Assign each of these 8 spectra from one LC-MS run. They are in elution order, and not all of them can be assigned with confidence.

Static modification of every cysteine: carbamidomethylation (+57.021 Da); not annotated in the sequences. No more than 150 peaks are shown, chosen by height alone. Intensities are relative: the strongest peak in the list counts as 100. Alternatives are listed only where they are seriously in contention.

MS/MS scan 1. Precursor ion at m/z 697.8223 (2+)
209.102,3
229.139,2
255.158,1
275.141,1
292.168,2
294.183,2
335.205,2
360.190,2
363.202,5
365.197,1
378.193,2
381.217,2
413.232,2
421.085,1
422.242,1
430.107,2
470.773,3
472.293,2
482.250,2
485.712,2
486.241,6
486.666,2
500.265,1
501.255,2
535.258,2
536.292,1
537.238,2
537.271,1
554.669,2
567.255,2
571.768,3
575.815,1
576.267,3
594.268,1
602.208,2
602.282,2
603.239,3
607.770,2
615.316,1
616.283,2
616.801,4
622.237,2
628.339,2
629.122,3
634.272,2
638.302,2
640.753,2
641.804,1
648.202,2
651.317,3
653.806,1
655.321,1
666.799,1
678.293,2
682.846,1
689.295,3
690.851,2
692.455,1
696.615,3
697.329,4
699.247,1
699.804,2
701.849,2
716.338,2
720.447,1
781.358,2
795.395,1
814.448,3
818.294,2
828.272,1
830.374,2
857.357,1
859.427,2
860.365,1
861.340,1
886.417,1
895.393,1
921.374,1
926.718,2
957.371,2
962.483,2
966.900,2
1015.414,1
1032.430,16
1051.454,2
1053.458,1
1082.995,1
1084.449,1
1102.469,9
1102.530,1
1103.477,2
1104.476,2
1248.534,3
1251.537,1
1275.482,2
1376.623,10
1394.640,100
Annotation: 294.183 y2; 422.242 y3; 537.271 y4; 651.317 y5; 895.393 y7; 1032.430 y8; 616.283 y10²⁺; 292.168 b2; 363.202 b3; 500.265 b4; 1248.534 b10; 1015.414 y8-NH3; 607.770 y10-NH3²⁺; 275.141 b2-NH3; 482.250 b4-H2O; 1084.449 b9-NH3; 335.205 a3; 1394.640 precursor
Best hit: YKAHDENN[Deamidated]QFK
P(correct): 85%
Other contenders: YKAHDEN[Deamidated]NQFK 5%; YKAHDENNQ[Deamidated]FK 5%
The peaks do not settle the modification site.
Calculated monoisotopic mass: 1393.6262 Da | From protein: Small ribosomal subunit protein uS17 (rpsQ, Q57CR7) | Precursor neutral mass: 1393.630 Da

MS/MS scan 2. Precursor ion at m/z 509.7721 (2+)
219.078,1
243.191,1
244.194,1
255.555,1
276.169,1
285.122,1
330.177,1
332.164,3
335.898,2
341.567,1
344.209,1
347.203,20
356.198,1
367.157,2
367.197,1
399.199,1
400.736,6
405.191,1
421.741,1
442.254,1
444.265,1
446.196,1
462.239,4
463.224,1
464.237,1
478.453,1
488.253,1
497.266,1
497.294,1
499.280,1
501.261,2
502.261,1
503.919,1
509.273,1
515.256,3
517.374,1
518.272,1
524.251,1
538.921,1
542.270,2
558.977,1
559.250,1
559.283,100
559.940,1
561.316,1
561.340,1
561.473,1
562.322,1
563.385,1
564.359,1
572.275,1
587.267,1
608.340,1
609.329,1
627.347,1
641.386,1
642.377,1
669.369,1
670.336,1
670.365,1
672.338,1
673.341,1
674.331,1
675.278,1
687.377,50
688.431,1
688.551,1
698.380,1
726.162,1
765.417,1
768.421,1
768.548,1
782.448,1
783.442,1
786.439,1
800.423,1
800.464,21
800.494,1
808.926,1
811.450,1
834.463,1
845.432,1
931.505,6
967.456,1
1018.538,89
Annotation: 276.169 y2; 347.203 y3; 559.283 y5; 687.377 y6; 800.464 y7; 400.736 y7²⁺; 931.505 y8; 219.078 b2; 332.164 b3; 672.338 b6; 330.177 y3-NH3; 669.369 y6-H2O; 782.448 y7-H2O; 783.442 y7-NH3; 442.254 b4-H2O; 501.261 precursor-NH3²⁺; 1018.538 precursor
Best hit: SMIKPDATR
P(correct): 99%
Calculated monoisotopic mass: 1017.5277 Da | From protein: Nucleoside diphosphate kinase (ndk, Q57E46) | Precursor neutral mass: 1017.530 Da

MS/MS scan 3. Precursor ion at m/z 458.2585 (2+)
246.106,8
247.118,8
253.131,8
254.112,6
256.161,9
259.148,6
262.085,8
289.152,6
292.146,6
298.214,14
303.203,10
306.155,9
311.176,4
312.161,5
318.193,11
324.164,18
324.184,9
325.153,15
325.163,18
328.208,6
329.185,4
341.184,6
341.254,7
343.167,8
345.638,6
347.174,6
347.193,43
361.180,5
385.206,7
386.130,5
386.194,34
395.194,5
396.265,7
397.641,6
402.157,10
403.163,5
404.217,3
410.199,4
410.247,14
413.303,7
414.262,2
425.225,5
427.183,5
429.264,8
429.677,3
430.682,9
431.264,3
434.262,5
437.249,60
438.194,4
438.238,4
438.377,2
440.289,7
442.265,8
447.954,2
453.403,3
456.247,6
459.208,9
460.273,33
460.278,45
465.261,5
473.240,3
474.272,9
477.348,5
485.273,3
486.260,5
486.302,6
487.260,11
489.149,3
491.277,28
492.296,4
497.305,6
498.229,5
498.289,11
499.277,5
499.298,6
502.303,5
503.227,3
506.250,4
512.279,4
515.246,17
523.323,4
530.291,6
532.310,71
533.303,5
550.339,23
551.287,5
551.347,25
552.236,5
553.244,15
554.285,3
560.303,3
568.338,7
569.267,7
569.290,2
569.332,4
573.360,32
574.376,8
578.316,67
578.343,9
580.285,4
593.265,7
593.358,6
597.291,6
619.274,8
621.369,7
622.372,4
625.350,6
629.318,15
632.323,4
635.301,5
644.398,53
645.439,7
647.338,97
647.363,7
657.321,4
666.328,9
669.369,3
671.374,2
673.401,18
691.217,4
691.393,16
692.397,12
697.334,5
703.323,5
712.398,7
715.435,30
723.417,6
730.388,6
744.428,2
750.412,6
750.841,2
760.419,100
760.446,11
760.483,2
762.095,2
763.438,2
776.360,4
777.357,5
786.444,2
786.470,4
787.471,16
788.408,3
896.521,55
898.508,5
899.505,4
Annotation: 347.193 y3; 460.278 y4; 573.360 y5; 644.398 y6; 715.435 y7; 786.470 y8; 568.338 b6; 329.185 y3-H2O; 442.265 y4-H2O; 253.131 b3-H2O; 254.112 b3-NH3; 324.164 b4-H2O; 325.153 b4-NH3; 437.249 b5-H2O; 438.238 b5-NH3; 550.339 b6-H2O; 621.369 b7-H2O; 750.412 b8-H2O; 298.214 internal-AIL; 551.347 b6-H2O M+1; 622.372 b7-H2O M+1; 787.471 y8 M+1
Best hit: QAAAILAEK with an M+1 precursor
P(correct): 75%
Other contenders: Q[Deamidated]AAAILAEK 15%
The extra dalton could be deamidation or an isotope peak.
From protein: MaeB, NADP-dependent malic enzyme (maeB, Q57DB2) | Precursor neutral mass: 914.502 Da (M+1 peak)

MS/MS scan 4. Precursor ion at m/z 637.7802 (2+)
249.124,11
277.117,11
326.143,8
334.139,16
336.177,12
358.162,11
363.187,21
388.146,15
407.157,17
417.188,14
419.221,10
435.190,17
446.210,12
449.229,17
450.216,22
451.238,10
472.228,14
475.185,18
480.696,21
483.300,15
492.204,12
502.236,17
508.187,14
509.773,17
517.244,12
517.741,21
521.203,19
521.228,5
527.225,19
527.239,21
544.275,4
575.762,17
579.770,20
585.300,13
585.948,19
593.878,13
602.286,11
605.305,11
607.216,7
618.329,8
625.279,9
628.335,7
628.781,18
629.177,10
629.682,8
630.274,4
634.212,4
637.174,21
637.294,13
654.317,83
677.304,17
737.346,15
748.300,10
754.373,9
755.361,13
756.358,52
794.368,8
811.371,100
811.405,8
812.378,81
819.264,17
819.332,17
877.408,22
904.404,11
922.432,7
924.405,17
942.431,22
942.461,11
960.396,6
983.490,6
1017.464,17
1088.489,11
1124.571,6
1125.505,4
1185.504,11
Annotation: 363.187 y3; 450.216 y4; 654.317 y6; 755.361 y7; 1088.489 y10; 334.139 b3; 737.346 y7-H2O; 794.368 y8-H2O; 924.405 y9-NH3; 628.781 precursor-H2O²⁺
Best hit: GEFEGTGFSQ[Deamidated]SK
P(correct): 90%
Calculated monoisotopic mass: 1273.5463 Da | From protein: Outer membrane protein, hypothetical (BruAb1_0116, F8WJU4) | Precursor neutral mass: 1273.546 Da

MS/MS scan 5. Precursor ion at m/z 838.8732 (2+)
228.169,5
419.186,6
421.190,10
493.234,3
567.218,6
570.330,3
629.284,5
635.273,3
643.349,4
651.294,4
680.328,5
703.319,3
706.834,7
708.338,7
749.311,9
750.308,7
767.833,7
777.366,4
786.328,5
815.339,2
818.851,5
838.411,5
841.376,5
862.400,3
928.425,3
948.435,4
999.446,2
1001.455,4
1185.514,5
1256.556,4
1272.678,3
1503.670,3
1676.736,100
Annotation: 419.186 y3; 635.273 y5; 749.311 y6; 862.400 y7; 999.446 y8; 1185.514 y10; 1256.556 y11; 767.833 y13²⁺; 421.190 b4; 815.339 b8; 928.425 b9; 1676.736 precursor
Best hit: AAMFAGEHINN[Deamidated]TEDR
P(correct): 75%
Other contenders: AAMFAGEHIN[Deamidated]NTEDR 15%
The peaks do not settle the modification site.
From protein: Glucose-6-phosphate isomerase (pgi, Q57F73) | Precursor neutral mass: 1675.732 Da

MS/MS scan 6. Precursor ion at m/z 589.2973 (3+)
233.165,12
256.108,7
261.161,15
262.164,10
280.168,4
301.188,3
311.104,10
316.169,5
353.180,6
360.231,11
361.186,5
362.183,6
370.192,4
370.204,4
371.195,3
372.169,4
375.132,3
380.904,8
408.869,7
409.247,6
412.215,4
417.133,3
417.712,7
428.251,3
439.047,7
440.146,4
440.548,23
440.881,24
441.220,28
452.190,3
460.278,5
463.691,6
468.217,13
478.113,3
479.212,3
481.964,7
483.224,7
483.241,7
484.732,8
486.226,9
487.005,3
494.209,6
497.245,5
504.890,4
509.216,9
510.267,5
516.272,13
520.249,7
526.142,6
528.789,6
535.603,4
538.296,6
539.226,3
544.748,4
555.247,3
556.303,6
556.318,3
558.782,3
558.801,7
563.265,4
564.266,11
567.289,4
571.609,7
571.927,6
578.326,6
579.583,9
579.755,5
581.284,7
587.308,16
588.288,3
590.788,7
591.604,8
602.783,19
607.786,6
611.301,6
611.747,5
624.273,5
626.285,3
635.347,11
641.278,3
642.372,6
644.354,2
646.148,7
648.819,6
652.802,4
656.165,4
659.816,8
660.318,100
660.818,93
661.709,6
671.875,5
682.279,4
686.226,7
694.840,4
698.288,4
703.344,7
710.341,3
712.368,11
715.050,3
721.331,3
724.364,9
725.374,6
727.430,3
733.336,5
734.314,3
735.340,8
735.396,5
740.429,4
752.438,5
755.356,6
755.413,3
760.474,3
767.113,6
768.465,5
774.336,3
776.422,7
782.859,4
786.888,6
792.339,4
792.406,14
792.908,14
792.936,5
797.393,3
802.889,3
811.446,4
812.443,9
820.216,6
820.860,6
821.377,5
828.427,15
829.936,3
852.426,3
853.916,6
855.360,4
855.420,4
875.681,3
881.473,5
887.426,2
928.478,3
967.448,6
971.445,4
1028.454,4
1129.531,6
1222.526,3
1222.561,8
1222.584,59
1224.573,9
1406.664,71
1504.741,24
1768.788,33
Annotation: 516.272 y4; 587.308 y5; 724.364 y6; 852.426 y7; 967.448 y8; 563.265 y10²⁺; 1222.561 y11; 660.318 y12²⁺; 1406.664 y13; 261.161 b2; 360.231 b3; 362.183 y3-NH3; 602.783 y11-H2O²⁺; 694.840 y13-H2O²⁺; 581.284 b11-H2O²⁺; 233.165 a2; 452.190 internal-AN[Deamidated]QH; 660.818 y12²⁺ M+1
Best hit: LFVSPPSAN[Deamidated]QHAHFGR
P(correct): 75%
Other contenders: LFVSPPSANQ[Deamidated]HAHFGR 25%
The peaks do not settle the modification site.
From protein: UPF0423 protein BruAb2_0820 (BruAb2_0820, Q577H1) | Precursor neutral mass: 1764.870 Da

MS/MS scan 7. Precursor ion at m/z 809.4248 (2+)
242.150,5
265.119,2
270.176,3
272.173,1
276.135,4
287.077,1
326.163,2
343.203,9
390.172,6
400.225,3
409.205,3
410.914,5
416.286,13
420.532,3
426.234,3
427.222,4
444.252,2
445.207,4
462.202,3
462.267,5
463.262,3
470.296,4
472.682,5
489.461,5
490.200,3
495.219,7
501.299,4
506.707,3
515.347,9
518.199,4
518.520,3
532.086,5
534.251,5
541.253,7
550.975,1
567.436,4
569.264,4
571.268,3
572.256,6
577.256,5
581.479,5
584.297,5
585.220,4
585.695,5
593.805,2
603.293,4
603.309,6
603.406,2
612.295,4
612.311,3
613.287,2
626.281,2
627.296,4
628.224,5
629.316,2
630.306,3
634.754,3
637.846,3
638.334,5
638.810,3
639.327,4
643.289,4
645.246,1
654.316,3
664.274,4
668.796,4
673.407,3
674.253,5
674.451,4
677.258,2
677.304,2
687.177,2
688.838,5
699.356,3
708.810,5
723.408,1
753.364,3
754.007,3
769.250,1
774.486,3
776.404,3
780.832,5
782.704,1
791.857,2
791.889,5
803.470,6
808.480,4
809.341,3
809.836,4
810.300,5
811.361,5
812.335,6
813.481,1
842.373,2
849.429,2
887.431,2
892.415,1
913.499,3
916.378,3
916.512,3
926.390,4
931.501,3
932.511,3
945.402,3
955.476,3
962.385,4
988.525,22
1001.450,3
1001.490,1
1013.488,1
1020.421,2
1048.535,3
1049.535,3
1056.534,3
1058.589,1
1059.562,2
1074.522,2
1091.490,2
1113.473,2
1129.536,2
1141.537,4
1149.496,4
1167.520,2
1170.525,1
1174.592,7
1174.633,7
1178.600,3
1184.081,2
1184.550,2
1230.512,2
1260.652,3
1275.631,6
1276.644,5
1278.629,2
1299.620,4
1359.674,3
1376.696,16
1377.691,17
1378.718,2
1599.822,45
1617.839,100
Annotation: 416.286 y4; 515.347 y5; 931.501 y9; 988.525 y10; 1059.562 y11; 1174.592 y12; 1275.631 y13; 638.334 y13²⁺; 1376.696 y14; 688.838 y14²⁺; 242.150 b2; 343.203 b3; 444.252 b4; 630.306 b6; 945.402 b9; 913.499 y9-H2O; 629.316 y13-H2O²⁺; 1359.674 y14-NH3; 326.163 b3-NH3; 426.234 b4-H2O; 427.222 b4-NH3; 541.253 b5-H2O; 612.295 b6-H2O; 613.287 b6-NH3; 1184.550 b12-H2O; 932.511 y9 M+1; 1276.644 y13 M+1; 1377.691 y14 M+1
Best hit: QITTN[Deamidated]AGEEASVIVGK
P(correct): 98%
Calculated monoisotopic mass: 1616.8257 Da | From protein: Chaperonin GroEL (groEL, P0CB35) | Precursor neutral mass: 1616.835 Da

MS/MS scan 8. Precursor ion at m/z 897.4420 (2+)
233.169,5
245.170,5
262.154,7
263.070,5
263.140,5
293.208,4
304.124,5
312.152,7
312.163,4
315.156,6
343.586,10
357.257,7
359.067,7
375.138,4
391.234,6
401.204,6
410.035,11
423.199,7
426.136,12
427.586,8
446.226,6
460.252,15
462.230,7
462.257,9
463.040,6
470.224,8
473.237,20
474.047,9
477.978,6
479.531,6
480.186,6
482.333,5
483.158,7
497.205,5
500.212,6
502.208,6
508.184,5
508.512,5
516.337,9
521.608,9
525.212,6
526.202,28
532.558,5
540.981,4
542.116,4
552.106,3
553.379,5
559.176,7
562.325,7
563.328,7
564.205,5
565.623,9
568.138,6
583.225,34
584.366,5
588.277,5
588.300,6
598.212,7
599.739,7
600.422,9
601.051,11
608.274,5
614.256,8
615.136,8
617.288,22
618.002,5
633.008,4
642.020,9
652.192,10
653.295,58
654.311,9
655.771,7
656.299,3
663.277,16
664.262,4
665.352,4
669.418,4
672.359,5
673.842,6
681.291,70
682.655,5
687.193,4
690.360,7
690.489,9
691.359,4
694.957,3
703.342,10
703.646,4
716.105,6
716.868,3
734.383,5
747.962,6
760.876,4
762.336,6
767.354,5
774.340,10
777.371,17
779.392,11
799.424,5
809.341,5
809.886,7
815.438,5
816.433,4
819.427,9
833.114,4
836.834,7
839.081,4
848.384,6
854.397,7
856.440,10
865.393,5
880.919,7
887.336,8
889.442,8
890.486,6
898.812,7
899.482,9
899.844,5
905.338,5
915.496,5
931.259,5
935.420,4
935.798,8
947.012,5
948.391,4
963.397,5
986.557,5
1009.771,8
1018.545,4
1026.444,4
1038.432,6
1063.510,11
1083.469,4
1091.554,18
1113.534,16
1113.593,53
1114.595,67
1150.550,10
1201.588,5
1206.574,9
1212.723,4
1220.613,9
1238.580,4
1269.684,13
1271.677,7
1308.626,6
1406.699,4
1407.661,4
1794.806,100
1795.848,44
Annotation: 460.252 y4; 703.342 y7; 915.496 y9; 1113.593 y11; 1269.684 y13; 263.070 b2; 426.136 b3; 525.212 b4; 681.291 b6; 1091.554 b10; 564.205 b5-H2O; 663.277 b6-H2O; 1201.588 b12-H2O; 497.205 a4; 653.295 a6; 1114.595 y11 M+1
Best hit: DM[Oxidation]YVGVPTVIGAN[Deamidated]GVER
P(correct): 50%
Precursor neutral mass: 1792.869 Da

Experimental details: Species: Brucella abortus. Sample conditions: material: cell lysate; extract: Strep-tag affinity pull-down of MpcA (MagStrep XT beads). Protease for the digest: trypsin. Instrument of acquisition: timsTOF Pro.